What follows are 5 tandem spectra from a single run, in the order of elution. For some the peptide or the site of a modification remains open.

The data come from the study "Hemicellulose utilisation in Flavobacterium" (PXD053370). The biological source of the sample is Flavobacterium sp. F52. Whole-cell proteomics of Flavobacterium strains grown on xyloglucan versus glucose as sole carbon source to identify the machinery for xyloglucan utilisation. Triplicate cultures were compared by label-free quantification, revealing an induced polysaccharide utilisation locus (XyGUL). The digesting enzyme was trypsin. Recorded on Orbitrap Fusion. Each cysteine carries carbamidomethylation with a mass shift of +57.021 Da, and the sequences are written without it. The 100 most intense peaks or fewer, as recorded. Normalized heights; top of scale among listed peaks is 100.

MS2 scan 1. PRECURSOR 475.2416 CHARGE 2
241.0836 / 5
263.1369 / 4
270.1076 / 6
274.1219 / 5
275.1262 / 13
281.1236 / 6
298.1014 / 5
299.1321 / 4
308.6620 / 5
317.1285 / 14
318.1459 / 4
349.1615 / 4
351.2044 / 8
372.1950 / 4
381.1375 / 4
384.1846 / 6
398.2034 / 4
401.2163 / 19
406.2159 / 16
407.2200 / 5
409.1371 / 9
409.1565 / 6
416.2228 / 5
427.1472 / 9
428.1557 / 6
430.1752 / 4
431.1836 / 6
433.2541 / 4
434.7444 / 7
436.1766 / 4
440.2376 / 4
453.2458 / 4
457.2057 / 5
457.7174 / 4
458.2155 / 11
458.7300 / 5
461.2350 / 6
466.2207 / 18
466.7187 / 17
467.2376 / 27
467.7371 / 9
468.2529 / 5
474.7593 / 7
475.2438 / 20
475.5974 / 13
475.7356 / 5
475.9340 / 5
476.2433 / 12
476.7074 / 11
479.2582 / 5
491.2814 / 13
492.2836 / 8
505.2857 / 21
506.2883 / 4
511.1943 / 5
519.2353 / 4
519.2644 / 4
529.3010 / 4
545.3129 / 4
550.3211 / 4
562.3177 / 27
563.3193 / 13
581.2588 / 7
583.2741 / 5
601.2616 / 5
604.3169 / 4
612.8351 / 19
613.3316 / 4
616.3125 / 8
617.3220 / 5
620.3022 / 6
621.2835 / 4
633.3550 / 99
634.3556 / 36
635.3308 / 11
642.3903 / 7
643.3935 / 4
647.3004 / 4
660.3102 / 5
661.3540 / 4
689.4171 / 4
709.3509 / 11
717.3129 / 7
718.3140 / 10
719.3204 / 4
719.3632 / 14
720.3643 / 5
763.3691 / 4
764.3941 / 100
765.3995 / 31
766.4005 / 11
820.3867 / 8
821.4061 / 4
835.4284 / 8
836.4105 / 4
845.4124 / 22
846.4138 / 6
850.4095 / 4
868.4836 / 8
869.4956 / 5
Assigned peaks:
mz,ion
491.2814,y5+
562.3177,y6+
633.3550,y7+
764.3941,y8+
835.4284,y9+
317.1285,b3+
475.2438,parent++
274.1219,int. AMA
492.2836,y5+ isotope
563.3193,y6+ isotope
634.3556,y7+ isotope
765.3995,y8+ isotope
766.4005,y8+ 2nd isotope
Best match: NAMAASSVAK
Estimated probability: 0.99
Other contenders: nothing close
Further peaks fit a co-eluting peptide: EGEEVLHH (2+), giving y3+ 406.2159, y4+ 505.2857, y6+ 763.3691, y7+ 820.3867

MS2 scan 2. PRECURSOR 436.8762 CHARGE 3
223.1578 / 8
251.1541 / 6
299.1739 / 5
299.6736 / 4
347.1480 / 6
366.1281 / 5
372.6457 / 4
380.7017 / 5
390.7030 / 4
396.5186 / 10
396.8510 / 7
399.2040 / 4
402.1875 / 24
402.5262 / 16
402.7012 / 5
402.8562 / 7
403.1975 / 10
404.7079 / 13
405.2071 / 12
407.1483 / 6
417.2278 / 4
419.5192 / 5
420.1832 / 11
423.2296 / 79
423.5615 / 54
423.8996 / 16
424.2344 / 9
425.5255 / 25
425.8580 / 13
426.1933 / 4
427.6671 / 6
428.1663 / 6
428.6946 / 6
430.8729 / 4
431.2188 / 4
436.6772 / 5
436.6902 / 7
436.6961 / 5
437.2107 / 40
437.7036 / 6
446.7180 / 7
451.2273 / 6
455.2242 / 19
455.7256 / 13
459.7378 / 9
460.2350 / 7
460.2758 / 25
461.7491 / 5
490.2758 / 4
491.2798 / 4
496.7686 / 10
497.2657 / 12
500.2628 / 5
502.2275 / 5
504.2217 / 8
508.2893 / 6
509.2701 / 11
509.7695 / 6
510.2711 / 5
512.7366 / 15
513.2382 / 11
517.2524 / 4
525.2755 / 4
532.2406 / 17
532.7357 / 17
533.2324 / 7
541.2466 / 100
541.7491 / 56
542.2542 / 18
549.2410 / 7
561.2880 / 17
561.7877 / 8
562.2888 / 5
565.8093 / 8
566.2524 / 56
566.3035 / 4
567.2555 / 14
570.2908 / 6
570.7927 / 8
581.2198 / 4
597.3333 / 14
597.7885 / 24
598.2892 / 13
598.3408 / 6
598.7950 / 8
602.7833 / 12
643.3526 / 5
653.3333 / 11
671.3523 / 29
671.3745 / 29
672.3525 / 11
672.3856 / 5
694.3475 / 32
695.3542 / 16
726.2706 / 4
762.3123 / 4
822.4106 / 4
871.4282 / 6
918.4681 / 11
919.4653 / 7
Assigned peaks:
mz,ion
566.2524,y4+
694.3475,y5+
822.4106,y6+
455.2242,y7++
512.7366,y8++
541.2466,y9++
597.7885,y10++
420.1832,y3-NH3+
402.7012,y6-H2O++
403.1975,y6-NH3++
504.2217,y8-NH3++
532.2406,y9-H2O++
532.7357,y9-NH3++
430.8729,parent-H2O+++
455.7256,y7++ isotope
513.2382,y8++ isotope
533.2324,y9-NH3++ isotope
541.7491,y9++ isotope
542.2542,y9++ 2nd isotope
567.2555,y4+ isotope
598.2892,y10++ isotope
598.7950,y10++ 2nd isotope
695.3542,y5+ isotope
Best match: NLGDSQKEFDR
Estimated probability: 0.99
Other contenders: nothing close

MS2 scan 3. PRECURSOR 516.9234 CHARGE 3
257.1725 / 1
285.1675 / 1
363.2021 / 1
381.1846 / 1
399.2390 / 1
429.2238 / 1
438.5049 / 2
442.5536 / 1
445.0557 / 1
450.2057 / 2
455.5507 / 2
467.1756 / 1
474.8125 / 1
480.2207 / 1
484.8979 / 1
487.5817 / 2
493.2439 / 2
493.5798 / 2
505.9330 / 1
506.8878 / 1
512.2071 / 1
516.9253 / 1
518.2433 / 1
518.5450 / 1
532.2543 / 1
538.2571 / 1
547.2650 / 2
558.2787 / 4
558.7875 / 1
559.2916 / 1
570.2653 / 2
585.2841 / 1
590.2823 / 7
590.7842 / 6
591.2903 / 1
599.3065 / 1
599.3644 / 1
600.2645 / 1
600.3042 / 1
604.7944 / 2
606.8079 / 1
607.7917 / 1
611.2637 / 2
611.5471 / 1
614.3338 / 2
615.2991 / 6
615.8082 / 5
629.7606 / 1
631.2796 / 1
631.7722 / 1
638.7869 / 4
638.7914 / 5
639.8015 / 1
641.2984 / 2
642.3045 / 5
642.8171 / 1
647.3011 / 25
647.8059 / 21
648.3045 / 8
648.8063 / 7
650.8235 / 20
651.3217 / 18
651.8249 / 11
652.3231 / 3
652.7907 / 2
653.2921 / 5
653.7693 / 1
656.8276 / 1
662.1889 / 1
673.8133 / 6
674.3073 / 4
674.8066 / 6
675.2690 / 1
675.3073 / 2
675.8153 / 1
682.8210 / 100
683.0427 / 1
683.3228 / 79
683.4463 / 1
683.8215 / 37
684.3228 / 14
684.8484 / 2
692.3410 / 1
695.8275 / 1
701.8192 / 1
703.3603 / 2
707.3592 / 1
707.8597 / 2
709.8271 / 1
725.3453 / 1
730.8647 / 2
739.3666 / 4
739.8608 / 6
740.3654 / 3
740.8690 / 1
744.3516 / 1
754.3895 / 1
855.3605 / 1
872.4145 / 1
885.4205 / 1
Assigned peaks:
mz,ion
480.2207,y4+
611.2637,y5+
590.2823,y10++
647.3011,y11++
682.8210,y12++
455.5507,y12+++
739.3666,y13++
493.2439,y13+++
547.2650,y5-CH4SO+
538.2571,y9-NH3++
558.2787,y10-CH4SO++
638.7914,y11-NH3++
650.8235,y12-CH4SO++
673.8133,y12-H2O++
707.3592,y13-CH4SO++
516.9253,parent+++
493.5798,y13+++ isotope
590.7842,y10++ isotope
591.2903,y10++ 2nd isotope
647.8059,y11++ isotope
648.3045,y11++ 2nd isotope
648.8063,y11++ 3rd isotope
651.3217,y12-CH4SO++ isotope
651.8249,y12-CH4SO++ 2nd isotope
652.3231,y12-CH4SO++ 3rd isotope
683.3228,y12++ isotope
683.8215,y12++ 2nd isotope
684.3228,y12++ 3rd isotope
707.8597,y13-CH4SO++ isotope
Best match: ALANSRPDLMM[Oxidation]TGR
Estimated probability: 0.80
Other contenders: ALANSRPDLM[Oxidation]MTGR (confidence 0.10)

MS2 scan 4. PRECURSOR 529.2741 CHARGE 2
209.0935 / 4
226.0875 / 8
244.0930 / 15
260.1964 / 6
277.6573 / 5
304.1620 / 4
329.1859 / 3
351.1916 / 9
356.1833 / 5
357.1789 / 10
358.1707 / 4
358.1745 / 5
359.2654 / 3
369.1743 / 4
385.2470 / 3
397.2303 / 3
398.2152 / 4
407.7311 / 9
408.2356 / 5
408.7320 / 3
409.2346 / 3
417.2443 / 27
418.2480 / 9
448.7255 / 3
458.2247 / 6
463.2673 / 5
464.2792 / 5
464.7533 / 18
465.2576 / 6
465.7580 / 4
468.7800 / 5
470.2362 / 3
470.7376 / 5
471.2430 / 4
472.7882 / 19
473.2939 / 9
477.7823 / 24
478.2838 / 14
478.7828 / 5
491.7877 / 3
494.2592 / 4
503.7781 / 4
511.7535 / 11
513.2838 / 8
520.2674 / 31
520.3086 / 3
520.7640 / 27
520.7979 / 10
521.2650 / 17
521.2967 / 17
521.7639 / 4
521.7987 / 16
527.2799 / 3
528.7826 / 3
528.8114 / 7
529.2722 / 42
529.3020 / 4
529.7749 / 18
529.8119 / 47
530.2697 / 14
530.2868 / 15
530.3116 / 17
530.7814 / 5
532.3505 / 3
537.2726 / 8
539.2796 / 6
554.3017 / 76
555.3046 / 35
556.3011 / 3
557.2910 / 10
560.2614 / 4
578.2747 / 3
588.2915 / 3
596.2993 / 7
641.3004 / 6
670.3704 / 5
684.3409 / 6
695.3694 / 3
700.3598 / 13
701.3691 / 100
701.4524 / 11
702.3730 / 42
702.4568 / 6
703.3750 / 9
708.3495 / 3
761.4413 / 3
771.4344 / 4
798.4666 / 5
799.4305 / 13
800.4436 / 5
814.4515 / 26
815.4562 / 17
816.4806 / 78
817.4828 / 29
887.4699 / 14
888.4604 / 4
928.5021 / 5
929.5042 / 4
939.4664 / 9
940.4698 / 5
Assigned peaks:
mz,ion
304.1620,y2+
417.2443,y3+
554.3017,y4+
277.6573,y4++
701.3691,y5+
351.1916,y5++
814.4515,y6+
407.7311,y6++
928.5021,y7+
464.7533,y7++
244.0930,b2+
357.1789,b3+
641.3004,b5+
537.2726,y4-NH3+
684.3409,y5-NH3+
329.1859,a3+
520.2674,parent-H2O++
529.2722,parent++
398.2152,int. LFH
408.2356,y6++ isotope
418.2480,y3+ isotope
465.2576,y7++ isotope
465.7580,y7++ 2nd isotope
520.7640,parent-H2O++ isotope
521.2650,parent-H2O++ 2nd isotope
521.7639,parent-H2O++ 3rd isotope
529.7749,parent++ isotope
555.3046,y4+ isotope
702.3730,y5+ isotope
703.3750,y5+ 2nd isotope
815.4562,y6+ isotope
929.5042,y7+ isotope
Best match: ENLFHIER
Estimated probability: 0.99
Other contenders: nothing close

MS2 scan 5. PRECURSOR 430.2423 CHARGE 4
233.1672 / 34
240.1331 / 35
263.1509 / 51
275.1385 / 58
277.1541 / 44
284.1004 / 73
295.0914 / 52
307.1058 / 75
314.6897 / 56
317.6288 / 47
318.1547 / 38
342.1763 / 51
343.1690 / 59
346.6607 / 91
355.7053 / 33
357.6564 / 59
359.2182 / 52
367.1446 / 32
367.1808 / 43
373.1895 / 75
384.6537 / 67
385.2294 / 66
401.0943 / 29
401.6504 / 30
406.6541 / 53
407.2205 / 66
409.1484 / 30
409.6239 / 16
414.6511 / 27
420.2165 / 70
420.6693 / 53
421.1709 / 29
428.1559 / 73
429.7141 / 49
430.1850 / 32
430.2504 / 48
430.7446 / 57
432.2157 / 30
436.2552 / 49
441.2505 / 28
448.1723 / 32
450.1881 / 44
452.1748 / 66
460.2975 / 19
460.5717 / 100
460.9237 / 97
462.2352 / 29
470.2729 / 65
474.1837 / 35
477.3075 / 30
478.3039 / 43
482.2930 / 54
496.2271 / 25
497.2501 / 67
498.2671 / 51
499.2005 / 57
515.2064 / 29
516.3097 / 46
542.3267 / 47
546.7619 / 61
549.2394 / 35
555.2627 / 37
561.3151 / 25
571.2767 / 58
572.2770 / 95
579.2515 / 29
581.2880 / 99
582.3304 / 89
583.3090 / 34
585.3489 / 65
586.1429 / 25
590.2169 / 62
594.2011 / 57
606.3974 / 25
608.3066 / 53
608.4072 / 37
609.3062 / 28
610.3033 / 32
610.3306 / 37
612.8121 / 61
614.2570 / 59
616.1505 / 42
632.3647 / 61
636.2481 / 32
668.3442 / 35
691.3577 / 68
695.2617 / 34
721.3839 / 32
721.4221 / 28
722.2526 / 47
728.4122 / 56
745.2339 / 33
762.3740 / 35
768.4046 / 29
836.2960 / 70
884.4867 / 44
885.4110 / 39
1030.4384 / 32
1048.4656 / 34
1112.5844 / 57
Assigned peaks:
mz,ion
478.3039,y4+
606.3974,y5+
721.4221,y6+
884.4867,y7+
1112.5844,y9+
721.3839,b6+
612.8121,y10-NH3++
Best match: LLIHEDIYDKFIAK
Estimated probability: 0.90
Other contenders: nothing close